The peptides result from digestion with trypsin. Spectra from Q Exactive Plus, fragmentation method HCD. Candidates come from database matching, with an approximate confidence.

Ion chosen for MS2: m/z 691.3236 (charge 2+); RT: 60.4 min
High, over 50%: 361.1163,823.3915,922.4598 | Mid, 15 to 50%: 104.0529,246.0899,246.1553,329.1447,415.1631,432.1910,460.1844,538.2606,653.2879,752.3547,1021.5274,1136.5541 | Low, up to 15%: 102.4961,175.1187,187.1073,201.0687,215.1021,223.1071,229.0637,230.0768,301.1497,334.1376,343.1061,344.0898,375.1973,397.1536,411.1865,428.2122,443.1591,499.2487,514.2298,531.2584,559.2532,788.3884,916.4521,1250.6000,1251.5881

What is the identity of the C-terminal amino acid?
R = arginine.

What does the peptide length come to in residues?
Its length is 12 residues.

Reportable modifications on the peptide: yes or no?
Negative.

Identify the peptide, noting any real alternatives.
- MNDVVAVDYEAR: almost certain

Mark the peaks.
M immonium 104.0529, y1 175.1187, internal-DV-CO 187.1073, internal-DV 215.1021, b2-NH3 229.0637, internal-ND 230.0768, b2 246.0899, y2 246.1553, internal-NDV 329.1447, b3-H2O 343.1061, b3-NH3 344.0898, b3 361.1163, y3 375.1973, internal-NDVV 428.2122, a4 432.1910, b4-NH3 443.1591, b4 460.1844, a5 531.2584, y4 538.2606, b5 559.2532, y5 653.2879, y6 752.3547, y7 823.3915, y8 922.4598, y9 1021.5274, y10 1136.5541, y11 1250.6000

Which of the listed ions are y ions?
y1, y2, y3, y4, y5, y6, y7, y8, y9, y10 and y11.

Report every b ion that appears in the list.
b2, b3, b4 and b5.

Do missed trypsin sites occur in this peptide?
The peptide contains none.